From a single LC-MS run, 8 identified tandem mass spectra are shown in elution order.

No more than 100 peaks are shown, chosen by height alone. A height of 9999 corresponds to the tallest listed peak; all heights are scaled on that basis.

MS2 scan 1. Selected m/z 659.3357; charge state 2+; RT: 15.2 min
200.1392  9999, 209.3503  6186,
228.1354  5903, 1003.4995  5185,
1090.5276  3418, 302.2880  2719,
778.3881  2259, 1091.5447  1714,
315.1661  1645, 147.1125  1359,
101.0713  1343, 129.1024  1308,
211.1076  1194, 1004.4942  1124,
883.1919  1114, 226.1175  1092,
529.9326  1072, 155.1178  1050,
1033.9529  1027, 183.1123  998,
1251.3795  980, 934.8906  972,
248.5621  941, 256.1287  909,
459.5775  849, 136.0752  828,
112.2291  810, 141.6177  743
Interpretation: NISPQSSEQTVK
Confidence in the match: 0.90
Neutral mass: 1316.657 Da
Identified fragments: y1+ at 147.1125, y7+ at 778.3881, y9+ at 1003.4995, y10+ at 1090.5276, b2+ at 228.1354, b3+ at 315.1661, y1-H2O+ at 129.1024, b2-NH3+ at 211.1076, a2+ at 200.1392, internal PQ at 226.1175, imm. Q at 101.0713, y9+ isotope at 1004.4942

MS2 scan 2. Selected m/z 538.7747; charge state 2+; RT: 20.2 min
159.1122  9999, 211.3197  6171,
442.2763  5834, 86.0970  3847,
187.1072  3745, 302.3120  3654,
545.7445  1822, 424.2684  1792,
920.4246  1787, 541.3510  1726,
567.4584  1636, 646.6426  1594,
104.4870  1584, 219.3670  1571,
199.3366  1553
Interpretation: SVDSM[+15.9949]VPIGR
Confidence in the match: 0.90
Neutral mass: 1075.535 Da
Identified fragments: y4+ at 442.2763, y5+ at 541.3510, b2+ at 187.1072, y4-H2O+ at 424.2684, a2+ at 159.1122, imm. L/I at 86.0970

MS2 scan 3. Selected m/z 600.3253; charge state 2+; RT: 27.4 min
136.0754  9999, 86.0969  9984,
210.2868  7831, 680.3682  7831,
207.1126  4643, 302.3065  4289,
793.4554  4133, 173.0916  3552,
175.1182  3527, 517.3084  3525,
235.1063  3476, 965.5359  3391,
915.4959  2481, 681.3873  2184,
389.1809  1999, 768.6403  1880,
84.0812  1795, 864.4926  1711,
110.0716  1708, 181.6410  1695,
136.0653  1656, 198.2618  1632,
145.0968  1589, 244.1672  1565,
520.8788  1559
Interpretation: YATALYTAAVR
Confidence in the match: 0.99
Neutral mass: 1198.636 Da
Identified fragments: y1+ at 175.1182, y5+ at 517.3084, y6+ at 680.3682, y7+ at 793.4554, y8+ at 864.4926, y9+ at 965.5359, b2+ at 235.1063, b4-H2O+ at 389.1809, a2+ at 207.1126, internal AT-CO at 145.0968, internal AT at 173.0916, imm. L/I at 86.0969, imm. Y at 136.0754

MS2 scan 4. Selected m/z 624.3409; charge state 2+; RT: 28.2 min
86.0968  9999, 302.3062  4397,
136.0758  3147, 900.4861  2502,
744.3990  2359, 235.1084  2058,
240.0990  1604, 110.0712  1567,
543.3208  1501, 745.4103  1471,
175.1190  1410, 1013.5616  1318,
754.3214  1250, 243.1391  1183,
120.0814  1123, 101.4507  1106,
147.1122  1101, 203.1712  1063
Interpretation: YALGVSNPSALR
Confidence in the match: 0.90
Neutral mass: 1246.667 Da
Identified fragments: y1+ at 175.1190, y5+ at 543.3208, y7+ at 744.3990, y9+ at 900.4861, y10+ at 1013.5616, b2+ at 235.1084, imm. L/I at 86.0968, imm. Y at 136.0758

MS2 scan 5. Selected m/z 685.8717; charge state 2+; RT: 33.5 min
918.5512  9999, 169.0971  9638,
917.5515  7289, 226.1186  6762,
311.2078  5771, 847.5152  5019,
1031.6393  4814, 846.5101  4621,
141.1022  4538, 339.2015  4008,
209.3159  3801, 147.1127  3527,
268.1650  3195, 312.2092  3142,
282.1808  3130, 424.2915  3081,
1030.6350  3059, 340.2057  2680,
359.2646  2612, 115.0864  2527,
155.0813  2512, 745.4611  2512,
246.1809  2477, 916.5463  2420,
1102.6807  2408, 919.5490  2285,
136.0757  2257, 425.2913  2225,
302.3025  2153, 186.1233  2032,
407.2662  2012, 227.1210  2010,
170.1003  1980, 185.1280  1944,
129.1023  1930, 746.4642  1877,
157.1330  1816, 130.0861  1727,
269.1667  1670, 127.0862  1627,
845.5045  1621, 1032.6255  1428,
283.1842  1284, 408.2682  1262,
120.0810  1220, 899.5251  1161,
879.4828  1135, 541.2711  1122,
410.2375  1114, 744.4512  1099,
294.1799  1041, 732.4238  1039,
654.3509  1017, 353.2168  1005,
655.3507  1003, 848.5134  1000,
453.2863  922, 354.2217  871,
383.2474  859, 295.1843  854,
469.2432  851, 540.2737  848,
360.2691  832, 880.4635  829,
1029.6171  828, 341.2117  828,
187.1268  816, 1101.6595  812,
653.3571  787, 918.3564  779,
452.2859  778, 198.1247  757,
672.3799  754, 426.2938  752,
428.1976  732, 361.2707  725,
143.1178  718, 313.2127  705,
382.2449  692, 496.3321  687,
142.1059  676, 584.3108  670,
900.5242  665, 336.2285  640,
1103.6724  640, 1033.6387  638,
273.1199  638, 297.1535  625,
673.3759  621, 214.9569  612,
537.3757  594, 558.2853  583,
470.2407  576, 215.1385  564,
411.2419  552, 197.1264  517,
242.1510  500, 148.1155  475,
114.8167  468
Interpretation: IASGYFTTGNVLK
Confidence in the match: 0.90
Neutral mass: 1369.729 Da
Identified fragments: y1+ at 147.1127, y3+ at 359.2646, y7+ at 732.4238, b2+ at 185.1280, y1-H2O+ at 129.1023, y1-NH3+ at 130.0861, a2+ at 157.1330, imm. F at 120.0810, imm. Y at 136.0757, y1+ isotope at 148.1155, y3+ isotope at 360.2691

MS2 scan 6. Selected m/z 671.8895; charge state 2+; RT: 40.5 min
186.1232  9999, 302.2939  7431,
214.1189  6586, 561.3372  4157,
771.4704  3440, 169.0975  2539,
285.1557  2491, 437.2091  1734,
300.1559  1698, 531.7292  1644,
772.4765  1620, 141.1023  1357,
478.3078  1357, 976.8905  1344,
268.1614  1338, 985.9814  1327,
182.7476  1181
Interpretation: NVASTVPLPAVFK
Confidence in the match: 0.90
Neutral mass: 1341.764 Da
Identified fragments: y5+ at 561.3372, y7+ at 771.4704, b2+ at 214.1189, b3+ at 285.1557, a2+ at 186.1232, internal PA-CO at 141.1023, internal PA at 169.0975, y7+ isotope at 772.4765

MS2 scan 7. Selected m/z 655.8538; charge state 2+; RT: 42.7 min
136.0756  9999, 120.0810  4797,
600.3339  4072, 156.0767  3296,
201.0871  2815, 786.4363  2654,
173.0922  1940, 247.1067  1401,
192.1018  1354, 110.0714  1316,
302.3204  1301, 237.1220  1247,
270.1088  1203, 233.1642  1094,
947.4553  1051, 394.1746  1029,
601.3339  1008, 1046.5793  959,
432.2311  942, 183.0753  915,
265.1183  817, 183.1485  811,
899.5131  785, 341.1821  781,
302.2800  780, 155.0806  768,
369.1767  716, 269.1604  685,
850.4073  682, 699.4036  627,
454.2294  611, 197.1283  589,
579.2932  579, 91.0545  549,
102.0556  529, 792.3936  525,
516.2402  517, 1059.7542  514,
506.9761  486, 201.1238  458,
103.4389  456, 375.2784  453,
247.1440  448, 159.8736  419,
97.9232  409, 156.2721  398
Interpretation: YTFISVPALGDK
Confidence in the match: 0.90
Neutral mass: 1309.693 Da
Identified fragments: y6+ at 600.3339, y7+ at 699.4036, y8+ at 786.4363, y9+ at 899.5131, y10+ at 1046.5793, b2+ at 265.1183, b2-H2O+ at 247.1067, b3-H2O+ at 394.1746, a2+ at 237.1220, internal VP at 197.1283, internal IS at 201.1238, internal PALGD at 454.2294, imm. F at 120.0810, imm. Y at 136.0756, y6+ isotope at 601.3339

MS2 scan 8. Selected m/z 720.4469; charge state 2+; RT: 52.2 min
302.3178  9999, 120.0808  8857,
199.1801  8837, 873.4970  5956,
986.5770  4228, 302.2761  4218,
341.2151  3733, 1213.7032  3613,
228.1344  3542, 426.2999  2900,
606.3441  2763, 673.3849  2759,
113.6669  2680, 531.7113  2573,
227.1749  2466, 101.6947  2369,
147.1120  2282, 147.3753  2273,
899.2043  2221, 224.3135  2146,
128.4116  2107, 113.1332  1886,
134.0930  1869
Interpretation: ILGGIISIGDLQIK
Confidence in the match: 0.90
Neutral mass: 1438.879 Da
Identified fragments: y1+ at 147.1120, y6+ at 673.3849, y8+ at 873.4970, y9+ at 986.5770, y12+ at 1213.7032, b2+ at 227.1749, b4+ at 341.2151, a2+ at 199.1801, internal LGG at 228.1344

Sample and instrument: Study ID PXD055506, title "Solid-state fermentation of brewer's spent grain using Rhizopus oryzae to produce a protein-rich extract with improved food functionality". Species listed for the study: Hordeum vulgare and Rhizopus arrhizus. Digestion protease: trypsin. Measured on Q Exactive HF (HCD).